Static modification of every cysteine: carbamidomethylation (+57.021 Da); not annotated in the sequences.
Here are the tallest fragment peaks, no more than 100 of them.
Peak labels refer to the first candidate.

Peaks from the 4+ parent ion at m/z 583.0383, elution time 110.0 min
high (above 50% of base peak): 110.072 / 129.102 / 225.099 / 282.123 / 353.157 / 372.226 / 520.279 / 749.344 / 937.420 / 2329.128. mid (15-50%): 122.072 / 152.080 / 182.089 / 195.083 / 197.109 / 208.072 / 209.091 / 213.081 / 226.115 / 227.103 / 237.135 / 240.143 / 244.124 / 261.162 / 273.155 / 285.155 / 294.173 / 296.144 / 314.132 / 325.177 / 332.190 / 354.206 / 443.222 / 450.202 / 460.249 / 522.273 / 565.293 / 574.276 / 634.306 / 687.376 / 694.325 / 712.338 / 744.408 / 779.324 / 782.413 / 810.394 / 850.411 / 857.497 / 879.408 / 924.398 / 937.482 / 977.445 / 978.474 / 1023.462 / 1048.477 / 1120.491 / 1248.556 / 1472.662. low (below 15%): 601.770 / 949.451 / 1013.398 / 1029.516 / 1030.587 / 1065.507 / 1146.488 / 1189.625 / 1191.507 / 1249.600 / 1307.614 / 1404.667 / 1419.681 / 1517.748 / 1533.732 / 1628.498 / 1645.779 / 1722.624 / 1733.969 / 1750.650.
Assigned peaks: 332.19 (y3 +ANK), 460.25 (y4 +Q), 687.38 (y6 +NI), 744.41 (y7 +G), 857.50 (y8 +L), 1029.52 (y10 +GD), 225.10 (b2 +SH), 282.12 (b3 +G), 353.16 (b4 +A), 450.20 (b5 +P), 779.32 (b8 +VDD), 1472.66 (b14), 129.10 (y1-18), 244.12 (y2-17), 443.22 (y4-17), 2329.13 (parent), 285.16 (internal LGN), 110.07 (imm. H)
Peptide: SHGAPVDDERHVGDLGNIQANK (0.99)
Mods: none | Calculated monoisotopic mass: 2328.1207 Da | Error: +1.5 ppm | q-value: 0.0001
Likely interfering peptide: SGKVPDPESTDNPEFK (3+, m/z 582.95): 273.16 (b3), 372.23 (b4), 520.28 (y4), 749.34 (y6), 810.39 (b8), 937.42 (y8)

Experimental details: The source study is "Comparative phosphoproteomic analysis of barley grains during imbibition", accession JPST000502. Conditions of this sample: organism: Hordeum vulgare; strain: Golden Promise; material: embryo; extract: phosphopeptide enrichment (HAMMOC, titania). Proteins were proteolysed with trypsin. Tandem mass spectra were obtained on TripleTOF 5600.